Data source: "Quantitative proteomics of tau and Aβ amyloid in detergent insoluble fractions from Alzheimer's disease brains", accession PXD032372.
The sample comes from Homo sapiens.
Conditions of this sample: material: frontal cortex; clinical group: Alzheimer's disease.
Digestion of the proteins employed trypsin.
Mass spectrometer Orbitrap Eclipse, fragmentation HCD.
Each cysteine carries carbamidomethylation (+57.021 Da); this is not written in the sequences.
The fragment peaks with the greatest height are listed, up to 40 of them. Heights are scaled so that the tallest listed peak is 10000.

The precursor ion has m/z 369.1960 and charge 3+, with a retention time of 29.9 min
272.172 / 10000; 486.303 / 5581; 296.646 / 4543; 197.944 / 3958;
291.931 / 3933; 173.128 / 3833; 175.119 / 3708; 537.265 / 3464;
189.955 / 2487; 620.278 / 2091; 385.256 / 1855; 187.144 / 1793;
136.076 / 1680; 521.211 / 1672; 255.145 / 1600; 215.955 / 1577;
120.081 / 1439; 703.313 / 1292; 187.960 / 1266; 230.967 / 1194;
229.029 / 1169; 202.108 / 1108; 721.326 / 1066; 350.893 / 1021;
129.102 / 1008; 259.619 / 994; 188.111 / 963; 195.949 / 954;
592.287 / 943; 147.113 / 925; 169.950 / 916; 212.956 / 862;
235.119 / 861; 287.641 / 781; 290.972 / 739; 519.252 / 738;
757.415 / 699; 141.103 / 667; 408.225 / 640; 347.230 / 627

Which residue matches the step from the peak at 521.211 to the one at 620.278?
The spacing comes out at 99.067. That corresponds to valine (V), residue mass 99.068.

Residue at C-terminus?
Arginine, R.

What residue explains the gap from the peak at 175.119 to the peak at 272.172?
The gap equals 97.053 and corresponds to proline (P), which has a residue mass of 97.053.

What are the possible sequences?
GGPHDGVTIPR
Assignment confidence: confident
Lower-ranked matches: none in contention

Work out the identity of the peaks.
- 175.119: y1
- 272.172: y2
- 385.256: y3
- 486.303: y4
- 757.415: y7
- 521.211: b6
- 620.278: b7
- 721.326: b8
- 255.145: y2-NH3
- 703.313: b8-H2O
- 592.287: a7

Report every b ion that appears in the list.
b6, b7 and b8.